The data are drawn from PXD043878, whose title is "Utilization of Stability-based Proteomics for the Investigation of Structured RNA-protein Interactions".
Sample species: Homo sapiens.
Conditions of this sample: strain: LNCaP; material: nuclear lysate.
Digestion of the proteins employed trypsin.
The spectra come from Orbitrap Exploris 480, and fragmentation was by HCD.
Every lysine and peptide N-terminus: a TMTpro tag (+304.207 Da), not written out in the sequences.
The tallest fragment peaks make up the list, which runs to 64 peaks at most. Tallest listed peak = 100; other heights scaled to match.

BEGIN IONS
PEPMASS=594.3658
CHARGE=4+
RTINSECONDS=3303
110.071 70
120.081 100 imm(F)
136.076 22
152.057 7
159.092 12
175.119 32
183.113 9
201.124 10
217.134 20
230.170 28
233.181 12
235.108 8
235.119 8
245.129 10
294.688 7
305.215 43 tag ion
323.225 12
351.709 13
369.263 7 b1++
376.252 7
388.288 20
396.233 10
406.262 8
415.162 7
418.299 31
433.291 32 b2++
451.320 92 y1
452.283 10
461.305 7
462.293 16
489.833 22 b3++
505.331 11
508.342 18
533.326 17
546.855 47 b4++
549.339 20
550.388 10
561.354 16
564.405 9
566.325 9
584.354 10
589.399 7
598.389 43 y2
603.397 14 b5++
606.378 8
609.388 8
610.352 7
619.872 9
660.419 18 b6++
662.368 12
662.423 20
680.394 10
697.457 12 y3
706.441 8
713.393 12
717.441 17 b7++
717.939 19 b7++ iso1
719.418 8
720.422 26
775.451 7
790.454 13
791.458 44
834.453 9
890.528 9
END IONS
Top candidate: KQININNPFVFK
Chance of being right: 99%
Next best: none in contention
Monoisotopic mass: 2373.4354 Da | Matched intensity: 39% | Protein match: Cleavage and polyadenylation specificity factor subunit 3 (CPSF3, Q9UKF6) | Protein positions: 295-306 | Organism: Homo sapiens